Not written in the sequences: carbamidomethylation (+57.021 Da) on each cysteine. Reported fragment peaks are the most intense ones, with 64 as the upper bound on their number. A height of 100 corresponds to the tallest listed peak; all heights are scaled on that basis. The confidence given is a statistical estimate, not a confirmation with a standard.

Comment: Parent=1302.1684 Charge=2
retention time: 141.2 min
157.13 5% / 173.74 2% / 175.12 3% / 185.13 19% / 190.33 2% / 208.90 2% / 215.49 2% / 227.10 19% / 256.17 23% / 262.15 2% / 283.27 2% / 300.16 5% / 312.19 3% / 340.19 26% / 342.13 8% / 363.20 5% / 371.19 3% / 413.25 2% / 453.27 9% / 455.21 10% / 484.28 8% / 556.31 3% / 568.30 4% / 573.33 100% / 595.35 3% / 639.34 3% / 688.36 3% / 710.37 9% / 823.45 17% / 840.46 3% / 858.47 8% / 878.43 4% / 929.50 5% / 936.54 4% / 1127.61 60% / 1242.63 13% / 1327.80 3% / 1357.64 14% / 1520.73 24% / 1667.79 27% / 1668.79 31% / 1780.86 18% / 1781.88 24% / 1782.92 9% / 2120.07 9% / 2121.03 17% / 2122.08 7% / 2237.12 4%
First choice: ALALDPEIIFYDDPTAGLDPITSR, 99%
PTMs: none | Monoisotopic mass: 2602.3166 Da | Protein: ABC transporter ATP-binding protein (B9G79_00625, A0A1Z3N417) | Observed mass: 2602.322 Da | Order not shown by the fragments: A1-L2, L4-D5, P6-E7, P14-T15, G17-L18, P20-I21
Labelled peaks: 573.33 -> y5+, 1127.61 -> y11+, 1668.79 -> y15+ isotope, 1667.79 -> y15+, 340.19 -> internal PEI, 1520.73 -> y14+, 256.17 -> b3+, 227.10 -> internal PE, 185.13 -> b2+, 1780.86 -> y16+, 823.45 -> b8+, 1357.64 -> y13+, 1242.63 -> y12+, 455.21 -> internal LDPE, 2120.07 -> y19+, 453.27 -> internal PEII, 710.37 -> b7+, 858.47 -> y8+, 484.28 -> b5+, 342.13 -> internal DPE, 300.16 -> internal ALD, 157.13 -> a2+, 363.20 -> y3+, 929.50 -> y9+, 936.54 -> b9+, 688.36 -> y6+, 312.19 -> internal PIT, 556.31 -> y5-NH3+, 175.12 -> y1+, 840.46 -> y8-H2O+, 262.15 -> y2+

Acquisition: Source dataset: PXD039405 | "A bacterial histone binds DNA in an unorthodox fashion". Conditions of this sample: organism: Bdellovibrio bacteriovorus; material: cells; extract: whole cell extract; method: Q Exactive, HCD, 120 min gradient. Proteolysis: trypsin. The experiment used HCD for fragmentation.